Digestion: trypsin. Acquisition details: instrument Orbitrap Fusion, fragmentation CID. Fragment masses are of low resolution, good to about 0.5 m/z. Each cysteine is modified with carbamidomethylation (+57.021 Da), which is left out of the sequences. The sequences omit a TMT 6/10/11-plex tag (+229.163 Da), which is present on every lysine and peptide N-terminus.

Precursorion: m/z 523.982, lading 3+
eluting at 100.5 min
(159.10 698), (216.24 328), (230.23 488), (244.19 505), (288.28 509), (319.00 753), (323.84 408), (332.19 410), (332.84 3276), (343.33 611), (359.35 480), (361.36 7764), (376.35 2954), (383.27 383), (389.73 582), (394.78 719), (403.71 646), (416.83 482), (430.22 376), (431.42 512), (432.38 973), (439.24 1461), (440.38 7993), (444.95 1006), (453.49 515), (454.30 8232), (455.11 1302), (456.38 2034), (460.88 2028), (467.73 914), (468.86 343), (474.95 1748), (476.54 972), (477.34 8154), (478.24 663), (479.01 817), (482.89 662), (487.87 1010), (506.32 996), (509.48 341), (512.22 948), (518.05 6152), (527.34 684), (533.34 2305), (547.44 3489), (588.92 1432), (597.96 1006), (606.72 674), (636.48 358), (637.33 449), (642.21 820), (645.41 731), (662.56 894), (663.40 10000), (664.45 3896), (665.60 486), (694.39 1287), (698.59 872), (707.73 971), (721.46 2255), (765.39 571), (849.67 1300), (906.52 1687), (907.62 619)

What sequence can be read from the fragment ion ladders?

With a charge of 3+, the precursor at m/z 523.982 amounts to 1568.924 Da as a neutral molecule.

Series: y; read from: C-terminus; start: water plus a proton (19.018):
y1 376.35: +357.33 = K(+229.16)
y2 477.34: +100.99 = T
y3 663.40: +186.06 = W
y5 906.52: +243.12 = a gap (could be D + Q, or E + N, or G + W, or R + S, in either order)
Last y -> MH+ (whole peptide): 663.41 = a stretch that the mass alone does not identify

The b series is read from the N-terminus and starts from a proton (1.007):
b1 343.33: +342.32 = L/I with the terminal +229.16
b2 456.38: +113.05 = L/I
b3 527.34: +70.96 = A
b5 721.46: +194.12 = a gap (could be G + H, or P + P, in either order)

Given the precursor mass, the b ion at 527.34 and the y ion at 906.52 break bonds that are 137.08 apart: H
Given the precursor mass, the b ion at 721.46 and the y ion at 906.52 break bonds that are 57.04 apart: G
Given the precursor mass, the b ion at 721.46 and the y ion at 663.40 break bonds that are 186.08 apart: W

Spectrum assigned to IIAHGWWTK (calc. 1568.923 Da). Caveat: nothing in these steps tells L from I.

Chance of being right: 0.99
Fragment ions:
159.10	Imm-W
332.84	b(4)++
343.33	b(1)
359.35	y(1)-NH3
361.36	b(5)++
376.35	y(1)
444.95	y(5)-H2O++
456.38	b(2)
477.34	y(2)
478.24	y(2) isotope
509.48	b(3)-H2O
518.05	precursor-H2O+++
527.34	b(3)
547.44	b(7)++
588.92	b(8)-H2O++
597.96	b(8)++
645.41	y(3)-H2O
663.40	y(3)
721.46	b(5)
906.52	y(5)